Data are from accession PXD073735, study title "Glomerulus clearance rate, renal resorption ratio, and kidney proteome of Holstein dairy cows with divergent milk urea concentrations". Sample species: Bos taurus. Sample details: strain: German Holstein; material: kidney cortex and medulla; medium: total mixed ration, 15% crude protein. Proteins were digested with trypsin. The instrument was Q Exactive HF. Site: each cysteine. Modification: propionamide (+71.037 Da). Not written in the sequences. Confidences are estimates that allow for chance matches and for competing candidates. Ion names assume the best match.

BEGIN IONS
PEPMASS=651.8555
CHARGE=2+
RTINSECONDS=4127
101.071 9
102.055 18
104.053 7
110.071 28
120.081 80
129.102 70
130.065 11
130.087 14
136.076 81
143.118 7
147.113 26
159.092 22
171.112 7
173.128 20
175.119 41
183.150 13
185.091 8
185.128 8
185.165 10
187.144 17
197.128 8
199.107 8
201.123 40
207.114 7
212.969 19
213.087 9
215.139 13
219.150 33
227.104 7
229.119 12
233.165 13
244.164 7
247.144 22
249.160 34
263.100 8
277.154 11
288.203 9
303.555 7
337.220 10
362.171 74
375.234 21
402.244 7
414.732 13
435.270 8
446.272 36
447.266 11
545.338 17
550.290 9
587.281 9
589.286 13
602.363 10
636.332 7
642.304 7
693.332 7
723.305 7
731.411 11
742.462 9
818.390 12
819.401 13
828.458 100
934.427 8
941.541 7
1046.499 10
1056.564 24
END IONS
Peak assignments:
ion	m/z
y1	175.119
y2	288.203
y4	402.244
y6	602.363
y7	731.411
y8	828.458
y8^2+	414.732
y9	941.541
y10	1056.564
b2	247.144
b3	362.171
a2	219.150
imm E	102.055
imm F	120.081
Top candidate: VFDLPESLGGIR [0.99]
PTMs: none | Chemical formula: C59H95N15O18 | Matched intensity: 37% | Bond coverage: 8 of 11 | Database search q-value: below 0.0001 | Precursor neutral mass: 1301.696 Da